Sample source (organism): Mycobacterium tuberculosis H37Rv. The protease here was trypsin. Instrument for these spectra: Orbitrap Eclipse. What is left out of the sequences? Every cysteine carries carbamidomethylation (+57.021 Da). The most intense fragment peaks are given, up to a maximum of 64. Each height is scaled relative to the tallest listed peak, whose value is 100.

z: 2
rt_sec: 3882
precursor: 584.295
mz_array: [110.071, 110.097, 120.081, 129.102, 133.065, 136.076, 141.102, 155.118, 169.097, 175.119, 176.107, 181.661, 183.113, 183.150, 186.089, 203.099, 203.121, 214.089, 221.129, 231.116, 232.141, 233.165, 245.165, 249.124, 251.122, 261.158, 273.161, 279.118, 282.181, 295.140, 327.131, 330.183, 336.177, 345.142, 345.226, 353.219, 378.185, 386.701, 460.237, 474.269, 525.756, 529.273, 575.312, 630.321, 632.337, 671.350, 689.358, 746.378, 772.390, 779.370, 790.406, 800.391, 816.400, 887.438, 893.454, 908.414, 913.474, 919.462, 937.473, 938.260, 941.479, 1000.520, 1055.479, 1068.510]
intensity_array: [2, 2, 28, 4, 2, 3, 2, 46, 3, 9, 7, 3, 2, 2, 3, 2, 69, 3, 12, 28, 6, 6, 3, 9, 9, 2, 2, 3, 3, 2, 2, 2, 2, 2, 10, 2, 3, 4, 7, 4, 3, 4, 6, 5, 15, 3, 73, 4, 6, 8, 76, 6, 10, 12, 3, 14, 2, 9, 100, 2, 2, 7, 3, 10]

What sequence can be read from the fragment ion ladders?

The precursor sits at m/z 584.295 with charge 2+, so the neutral mass is 1166.575 Da.

y series, C-terminal end first, starting from the mass of water plus a proton (19.018):
y1 175.119: +156.101 = R
y2 232.141: +57.022 = G
y3 345.226: +113.085 = L/I
y4 474.269: +129.043 = E
y5 575.312: +101.043 = T
y6 632.337: +57.025 = G
y7 689.358: +57.021 = G
y8 790.406: +101.048 = T
y9 937.473: +147.067 = F
y10 1068.510: +131.037 = M
From the final y ion to the whole peptide (MH+): 99.07 = V

In the b series, reading runs from the N-terminus and begins at a proton (1.007):
b2 231.116: +230.109 = tentatively E + T, or M + V, order unknown
b3 378.185: +147.069 = F

The sequence assigned to this spectrum is VMFTGGTEIGR, and its computed mass is 1166.575 Da. The masses do not tell L from I, so that choice is not read from the ladders.

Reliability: 0.99
Interpreted peaks:
937.47 → y9+
790.41 → y8+
689.36 → y7+
203.12 → a2+
231.12 → b2+
120.08 → immonium F
632.34 → y6+
221.13 → int. FT-CO
1068.51 → y10+
345.23 → y3+
919.46 → y9-H2O+
251.12 → int. MF-CO
249.12 → int. FT
175.12 → y1+
460.24 → y9-H2O++
575.31 → y5+
772.39 → y8-H2O+
232.14 → y2+
474.27 → y4+
386.70 → y8-H2O++
378.19 → b3+
279.12 → int. MF
525.76 → y10-H2O++
671.35 → y7-H2O+
345.14 → int. GGTE
336.18 → y7-H2O++